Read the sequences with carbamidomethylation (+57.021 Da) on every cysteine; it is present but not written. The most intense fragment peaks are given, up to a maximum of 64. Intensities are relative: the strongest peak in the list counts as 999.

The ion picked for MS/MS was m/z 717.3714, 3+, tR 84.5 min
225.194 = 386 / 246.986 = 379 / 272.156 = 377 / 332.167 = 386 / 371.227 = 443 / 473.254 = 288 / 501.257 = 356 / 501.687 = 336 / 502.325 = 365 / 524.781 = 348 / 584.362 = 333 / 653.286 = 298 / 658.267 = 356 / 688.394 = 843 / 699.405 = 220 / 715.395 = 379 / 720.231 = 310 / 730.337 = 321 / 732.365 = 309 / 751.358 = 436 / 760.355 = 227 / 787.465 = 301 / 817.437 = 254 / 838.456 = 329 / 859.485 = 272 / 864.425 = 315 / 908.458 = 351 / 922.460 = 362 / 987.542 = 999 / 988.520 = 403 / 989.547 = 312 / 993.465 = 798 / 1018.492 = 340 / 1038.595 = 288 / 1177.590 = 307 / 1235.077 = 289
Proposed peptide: TMVFANTVEAVEAVADILEK
Conf.: very likely, 90%
PTMs: none; Calculated mass: 2149.0977 Da; Share of listed intensity explained: 33%; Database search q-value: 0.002; Measured neutral mass: 2149.092 Da; Order taken from the database: T1-V3, F4-V8, A10-V11, E12-A13, A15-D16, I17-K20
Fragment assignments: 332.167: b3 | 371.227: y3-H2O | 502.325: y4 | 688.394: y6 | 787.465: y7 | 864.425: b8 | 987.542: y9 | 993.465: b9

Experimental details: Organism: Arabidopsis thaliana. Conditions of this sample: extract: IgG bead affinity purification, in-gel tryptic digest. Protease for the digest: trypsin. The mass spectrometer used for acquisition was maXis.